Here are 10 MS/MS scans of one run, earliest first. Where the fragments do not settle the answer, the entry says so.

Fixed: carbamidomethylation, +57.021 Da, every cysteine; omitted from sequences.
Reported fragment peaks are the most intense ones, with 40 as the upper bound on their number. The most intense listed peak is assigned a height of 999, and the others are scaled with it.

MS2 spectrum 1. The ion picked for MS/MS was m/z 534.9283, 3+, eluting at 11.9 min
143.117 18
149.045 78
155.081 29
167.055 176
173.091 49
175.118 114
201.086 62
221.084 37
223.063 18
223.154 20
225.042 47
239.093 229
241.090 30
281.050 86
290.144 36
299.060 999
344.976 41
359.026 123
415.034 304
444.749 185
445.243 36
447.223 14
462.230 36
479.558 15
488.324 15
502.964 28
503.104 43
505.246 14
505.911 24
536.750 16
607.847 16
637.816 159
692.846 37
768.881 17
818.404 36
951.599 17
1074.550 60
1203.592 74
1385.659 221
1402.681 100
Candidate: AEQAEADKK(+14.02)QAEDR
Estimated probability: 0.40
Other contenders: AEQAEADK(+14.02)KQAEDR - 0.40; AEQAEADKKQAE(+14.02)DR - 0.10; something else - 0.10
Neutral mass: 1601.763 Da
Fragment matches for the first candidate:
- y1, 175.118
- y2, 290.144
- y7++, 444.749
- y9, 1074.550
- y10, 1203.592
- y11++, 637.816
- y12, 1402.681
- b2, 201.086
- y12-NH3, 1385.659
- y12-H2O++, 692.846
- a2, 173.091

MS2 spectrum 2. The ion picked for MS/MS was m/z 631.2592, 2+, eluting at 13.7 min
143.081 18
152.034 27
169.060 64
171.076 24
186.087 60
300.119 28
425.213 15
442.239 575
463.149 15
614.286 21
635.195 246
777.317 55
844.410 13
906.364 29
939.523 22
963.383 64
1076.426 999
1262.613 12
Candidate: GQP(+15.99)GEM(+15.99)GDP(+15.99)GP(+15.99)R
Estimated probability: 0.40
Other contenders: something else - 0.60
Neutral mass: 1260.504 Da
Fragment matches:
- y7, 777.317
- y8, 906.364
- y9, 963.383
- y10, 1076.426
- b2, 186.087
- b2-NH3, 169.060
- internal-P(+15.99)G-CO, 143.081
- internal-P(+15.99)G, 171.076
- internal-P(+15.99)GE, 300.119

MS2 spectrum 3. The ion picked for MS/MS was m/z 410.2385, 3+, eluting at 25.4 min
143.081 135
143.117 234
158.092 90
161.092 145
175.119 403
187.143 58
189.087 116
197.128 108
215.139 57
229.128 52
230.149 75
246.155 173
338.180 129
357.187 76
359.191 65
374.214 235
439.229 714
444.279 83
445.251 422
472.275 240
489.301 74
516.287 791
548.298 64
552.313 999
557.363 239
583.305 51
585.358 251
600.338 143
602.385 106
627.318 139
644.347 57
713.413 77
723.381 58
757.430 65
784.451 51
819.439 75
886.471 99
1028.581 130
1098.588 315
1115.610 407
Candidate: LSK(+14.02)ELQAAQAR
Estimated probability: 0.75
Other contenders: something else - 0.25
Neutral mass: 1227.694 Da
Fragment matches:
- y1, 175.119
- y2, 246.155
- y3, 374.214
- y4, 445.251
- y5, 516.287
- y6, 644.347
- y7, 757.430
- y8, 886.471
- y9, 1028.581
- y10, 1115.610
- b4, 472.275
- b5, 585.358
- b6, 713.413
- b7, 784.451
- y1-NH3, 158.092
- y2-NH3, 229.128
- y3-NH3, 357.187
- y6-NH3, 627.318
- y10-NH3, 1098.588
- a4, 444.279
- a5, 557.363
- internal-AA, 143.081
- internal-SK(+14.02), 230.149
- internal-SK(+14.02)E, 359.191

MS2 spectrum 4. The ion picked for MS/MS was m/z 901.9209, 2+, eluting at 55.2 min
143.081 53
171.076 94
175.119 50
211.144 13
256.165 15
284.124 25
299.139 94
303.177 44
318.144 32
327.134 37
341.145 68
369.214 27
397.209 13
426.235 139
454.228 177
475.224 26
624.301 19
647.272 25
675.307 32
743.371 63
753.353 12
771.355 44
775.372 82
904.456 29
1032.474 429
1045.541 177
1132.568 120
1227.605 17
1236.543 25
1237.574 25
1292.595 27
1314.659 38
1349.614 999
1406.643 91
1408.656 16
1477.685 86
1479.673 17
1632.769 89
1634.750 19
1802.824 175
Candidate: GP(+15.99)P(+15.99)GLP(+15.99)GFP(+15.99)GSP(+15.99)GP(+15.99)M(+15.99)GIR
Estimated probability: 0.40
Other contenders: something else - 0.60
Neutral mass: 1801.827 Da
Fragment matches:
- y1, 175.119
- y7, 775.372
- y10, 1032.474
- y13, 1349.614
- y13++, 675.307
- y16, 1632.769
- b2, 171.076
- b3, 284.124
- b4, 341.145
- b5, 454.228
- b7, 624.301
- b8, 771.355
- b8-H2O, 753.353
- a2, 143.081
- a5, 426.235
- a8, 743.371
- precursor, 1802.824
- internal-P(+15.99)GF, 318.144
- internal-P(+15.99)P(+15.99)GL, 397.209

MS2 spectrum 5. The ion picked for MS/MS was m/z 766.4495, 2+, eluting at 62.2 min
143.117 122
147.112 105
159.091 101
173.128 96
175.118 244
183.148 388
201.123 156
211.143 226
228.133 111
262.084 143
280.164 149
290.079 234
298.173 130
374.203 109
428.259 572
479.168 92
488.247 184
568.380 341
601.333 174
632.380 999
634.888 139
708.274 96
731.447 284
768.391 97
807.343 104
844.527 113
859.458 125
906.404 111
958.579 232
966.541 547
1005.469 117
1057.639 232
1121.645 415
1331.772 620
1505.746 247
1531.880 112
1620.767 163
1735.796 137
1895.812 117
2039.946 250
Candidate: LSPIYNLVPVK(+14.02)M(+15.99)K
Estimated probability: 0.65
Other contenders: LSPIYNLVP(+15.99)VK(+14.02)MK - 0.10; LSPIYNLVPVKM(+15.99)K(+14.02) - 0.10; something else - 0.15
Neutral mass: 1530.884 Da
Fragment matches for the first candidate:
- y1, 147.112
- y5, 632.380
- y6, 731.447
- y7, 844.527
- y8, 958.579
- y9, 1121.645
- y11, 1331.772
- b2, 201.123
- b3, 298.173
- y5-CH4SO, 568.380
- y9-CH4SO, 1057.639
- b3-H2O, 280.164
- a2, 173.128
- precursor, 1531.880
- internal-PIY, 374.203
- internal-PIYN, 488.247
- internal-PIYNL, 601.333

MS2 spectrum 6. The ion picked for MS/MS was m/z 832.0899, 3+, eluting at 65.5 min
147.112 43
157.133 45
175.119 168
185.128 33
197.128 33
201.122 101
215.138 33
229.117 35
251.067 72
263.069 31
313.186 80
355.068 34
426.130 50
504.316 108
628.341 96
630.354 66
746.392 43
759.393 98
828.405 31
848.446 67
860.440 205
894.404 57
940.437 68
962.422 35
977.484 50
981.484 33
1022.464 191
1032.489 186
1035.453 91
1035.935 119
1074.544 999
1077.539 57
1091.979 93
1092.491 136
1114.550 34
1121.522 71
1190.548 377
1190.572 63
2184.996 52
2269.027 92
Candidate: M(+15.99)DYPK(+14.02)QTQVSVLPEGGETPLFK
Estimated probability: 0.35
Other contenders: something else - 0.65
Neutral mass: 2493.248 Da
Fragment matches:
- y1, 147.112
- y4, 504.316
- y8, 848.446
- y9, 977.484
- y10, 1074.544
- b2, 263.069
- b3, 426.130
- b7, 894.404
- b8, 1022.464
- b9, 1121.522
- b13++, 759.393
- b10-H2O, 1190.548

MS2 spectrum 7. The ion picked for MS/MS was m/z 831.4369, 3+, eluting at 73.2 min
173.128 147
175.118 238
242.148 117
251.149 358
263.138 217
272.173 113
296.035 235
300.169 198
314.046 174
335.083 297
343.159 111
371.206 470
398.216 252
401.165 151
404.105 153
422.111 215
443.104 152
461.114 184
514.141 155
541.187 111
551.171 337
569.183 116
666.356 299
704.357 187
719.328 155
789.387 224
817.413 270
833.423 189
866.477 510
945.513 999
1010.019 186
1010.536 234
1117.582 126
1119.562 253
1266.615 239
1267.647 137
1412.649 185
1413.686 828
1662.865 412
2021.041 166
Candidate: STATISGLKPGVDYTITVYAVTGR plus a sodium ion in place of a proton (+21.982 Da), site not determined
Estimated probability: 0.40
Other contenders: something else - 0.60
Neutral mass: 2491.289 Da
Fragment matches:
- y1, 175.118
- y6, 666.356
- y8, 866.477
- y15++, 817.413
- y19++, 1010.019
- b4-H2O, 343.159

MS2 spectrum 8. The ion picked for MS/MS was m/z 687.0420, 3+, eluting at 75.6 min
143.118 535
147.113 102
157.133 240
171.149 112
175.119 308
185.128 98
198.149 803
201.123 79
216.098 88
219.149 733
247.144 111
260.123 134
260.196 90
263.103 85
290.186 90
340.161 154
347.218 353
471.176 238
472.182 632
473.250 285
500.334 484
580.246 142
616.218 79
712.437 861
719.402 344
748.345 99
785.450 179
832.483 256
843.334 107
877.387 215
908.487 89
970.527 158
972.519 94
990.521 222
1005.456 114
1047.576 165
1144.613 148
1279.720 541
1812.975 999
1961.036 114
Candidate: VFDEFK(+14.02)PLVEEPQNLIK
Estimated probability: 0.30
Other contenders: VFDE(+14.02)FKPLVEEPQNLIK - 0.05; something else - 0.65
Neutral mass: 2058.104 Da
Fragment matches for the first candidate:
- y1, 147.113
- y2, 260.196
- y6, 712.437
- y8, 970.527
- y11, 1279.720
- y15, 1812.975
- b2, 247.144
- b8, 990.521
- b8-H2O, 972.519
- a2, 219.149
- internal-PQN, 340.161

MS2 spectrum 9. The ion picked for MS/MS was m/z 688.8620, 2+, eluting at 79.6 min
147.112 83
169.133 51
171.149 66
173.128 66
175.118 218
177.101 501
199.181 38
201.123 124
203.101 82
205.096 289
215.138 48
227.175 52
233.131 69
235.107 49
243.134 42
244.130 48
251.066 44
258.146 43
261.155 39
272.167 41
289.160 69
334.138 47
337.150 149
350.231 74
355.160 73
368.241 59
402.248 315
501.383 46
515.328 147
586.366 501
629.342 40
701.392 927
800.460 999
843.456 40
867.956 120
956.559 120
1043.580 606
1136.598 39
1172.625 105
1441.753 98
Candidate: GFESK(+27.99)VDAILNR
Estimated probability: 0.90
Other contenders: none in contention
Mods: formylation on K5; Molecular formula: C60H97N17O20; Neutral mass: 1375.709 Da
Fragment matches:
- y1, 175.118
- y2, 289.160
- y3, 402.248
- y4, 515.328
- y5, 586.366
- y6, 701.392
- y7, 800.460
- y9, 1043.580
- y10, 1172.625
- b2, 205.096
- b3, 334.138
- a2, 177.101
- internal-IL-CO, 199.181
- internal-IL, 227.175
- internal-SK(+27.99), 244.130

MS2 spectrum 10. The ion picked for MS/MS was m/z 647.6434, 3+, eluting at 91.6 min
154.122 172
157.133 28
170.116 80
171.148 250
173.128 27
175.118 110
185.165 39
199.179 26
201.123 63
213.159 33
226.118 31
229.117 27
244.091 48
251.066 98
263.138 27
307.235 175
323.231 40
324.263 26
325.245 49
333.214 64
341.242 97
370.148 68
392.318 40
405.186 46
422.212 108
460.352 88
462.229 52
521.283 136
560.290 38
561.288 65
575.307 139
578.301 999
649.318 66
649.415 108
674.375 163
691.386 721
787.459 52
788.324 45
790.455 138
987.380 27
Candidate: GVNECDIESFVLGVW(+3.99)GR
Estimated probability: 0.40
Other contenders: something else - 0.60
Neutral mass: 1939.908 Da
Fragment matches:
- y1, 175.118
- y3, 422.212
- y4, 521.283
- y5, 578.301
- y6, 691.386
- y7, 790.455
- b7, 788.324
- y3-NH3, 405.186
- b9-NH3, 987.380
- internal-VL-CO, 185.165
- internal-DI-CO, 201.123
- internal-VL, 213.159
- internal-DI, 229.117
- internal-NE, 244.091

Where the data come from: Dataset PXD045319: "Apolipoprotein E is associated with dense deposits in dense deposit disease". Sample organism: Homo sapiens. Conditions of this sample: material: laser-microdissected glomeruli (FFPE kidney biopsy); clinical group: dense deposit disease. Proteins were proteolysed with trypsin.